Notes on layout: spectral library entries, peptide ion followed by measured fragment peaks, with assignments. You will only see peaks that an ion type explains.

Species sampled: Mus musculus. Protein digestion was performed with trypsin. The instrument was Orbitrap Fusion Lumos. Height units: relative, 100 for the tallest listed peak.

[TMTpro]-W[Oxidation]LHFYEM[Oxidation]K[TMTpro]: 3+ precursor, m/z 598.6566
110.071	100	imm(H)
120.081	34	imm(F)
136.075	17	imm(Y)
305.214	53	intact tag
451.319	57	y(1)
507.288	56	b(1)
534.357	42	y(2)-CH4SO
592.378	16	a(2)
602.362	28	b(2)-H2O
620.372	91	b(2)
663.399	34	y(3)-CH4SO
727.396	13	y(3)
729.436	56	a(3)
739.420	53	b(3)-H2O
757.431	86	b(3)
826.462	39	y(4)-CH4SO
886.491	9	b(4)-H2O
890.459	17	y(4)
904.499	26	b(4)
973.529	15	y(5)-CH4SO
Assignment confidence: 90%

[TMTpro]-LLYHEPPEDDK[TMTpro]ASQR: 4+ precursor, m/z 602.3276
110.071	81	imm(H)
136.075	21	imm(Y)
175.119	12	y(1)
267.109	7	int. HE
305.215	10	intact tag
418.298	22	b(1)
529.305	5	b(6) 2+
531.382	55	b(2)
562.307	12	y(7) 2+
666.451	11	a(3)
694.446	97	b(3)
779.892	7	y(11)-NH3 2+
803.510	10	a(4)
831.505	28	b(4)
893.549	11	y(5)
960.547	31	b(5)
1008.573	11	y(6)
1349.698	52	y(9)
1428.735	5	y(10)-H2O
1446.752	100	y(10)
1575.791	6	y(11)
Assignment confidence: 99%

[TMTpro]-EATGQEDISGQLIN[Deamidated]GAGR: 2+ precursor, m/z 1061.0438
175.119	11	y(1)
215.114	8	y(2)-NH3
305.214	16	intact tag
360.199	100	y(4)
406.261	8	a(1)
434.257	30	b(1)
475.226	12	y(5)
505.294	17	b(2)
606.340	6	b(3)
791.424	11	b(5)
886.475	11	y(9)
973.510	7	y(10)
1035.491	28	b(7)
1086.593	42	y(11)
1420.685	10	b(11)
1458.721	7	y(14)
1515.729	11	y(15)
1616.791	9	y(16)
1687.820	20	y(17)
Assignment confidence: 99%

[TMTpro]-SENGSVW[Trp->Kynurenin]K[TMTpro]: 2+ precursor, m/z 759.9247
305.214	100	intact tag
392.245	32	b(1)
451.318	97	y(1)
521.288	26	b(2)
624.366	21	y(2)-NH3
635.330	18	b(3)
641.392	53	y(2)
740.461	19	y(3)
751.390	19	a(5)
779.383	54	b(5)
827.494	12	y(4)
850.459	20	a(6)
878.451	27	b(6)
884.512	17	y(5)
998.553	13	y(6)
1068.529	15	b(7)
Assignment confidence: 90%

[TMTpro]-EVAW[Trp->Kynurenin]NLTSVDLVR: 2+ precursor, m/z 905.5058
175.118	38	y(1)
257.160	7	y(2)-NH3
274.187	7	y(2)
305.214	18	intact tag
387.271	100	y(3)
406.262	12	a(1)
434.256	61	b(1)
485.271	8	y(4)-NH3
505.330	15	a(2)
533.325	33	b(2)
604.361	26	b(3)
688.395	15	y(6)
789.444	11	y(7)
794.434	13	b(4)
902.527	16	y(8)
908.479	18	b(5)
999.548	10	y(9)-NH3
1016.574	16	y(9)
1021.558	16	b(6)
1189.620	29	y(10)-NH3
1206.643	14	y(10)
1277.684	36	y(11)
1376.749	27	y(12)
1423.740	10	b(10)
Assignment confidence: 90%